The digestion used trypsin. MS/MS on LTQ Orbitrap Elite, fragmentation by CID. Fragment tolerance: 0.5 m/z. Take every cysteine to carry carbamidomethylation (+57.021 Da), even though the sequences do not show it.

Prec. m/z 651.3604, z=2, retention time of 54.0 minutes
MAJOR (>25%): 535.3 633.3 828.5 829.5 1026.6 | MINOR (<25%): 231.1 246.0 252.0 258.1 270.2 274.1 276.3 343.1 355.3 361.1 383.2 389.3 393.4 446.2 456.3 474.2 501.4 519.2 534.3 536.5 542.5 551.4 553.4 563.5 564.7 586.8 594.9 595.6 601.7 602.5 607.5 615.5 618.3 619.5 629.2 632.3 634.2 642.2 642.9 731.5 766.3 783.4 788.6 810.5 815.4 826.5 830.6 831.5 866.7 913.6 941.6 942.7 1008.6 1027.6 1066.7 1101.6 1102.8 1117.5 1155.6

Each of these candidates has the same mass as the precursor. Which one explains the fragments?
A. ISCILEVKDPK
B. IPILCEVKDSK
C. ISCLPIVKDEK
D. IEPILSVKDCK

C (ISCLPIVKDEK). Series b and y, matched ions: 10 for A, 3 for B, 15 for C and 2 for D.

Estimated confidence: 99%
Interpreted peaks:
258.1	y2-H2O
276.3	y2
343.1	b3-H2O
361.1	b3
446.2	a4
474.2	b4
519.2	y4
551.4	y9 2+
594.9	y10 2+
618.3	y5
619.5	y5 13C
642.2	precursor-H2O 2+
731.5	y6
783.4	b7
810.5	y7-H2O
828.5	y7
829.5	y7 13C
941.6	y8
942.7	y8 13C
1008.6	b9-H2O
1026.6	b9
1027.6	b9 13C
1101.6	y9
1102.8	y9 13C
1155.6	b10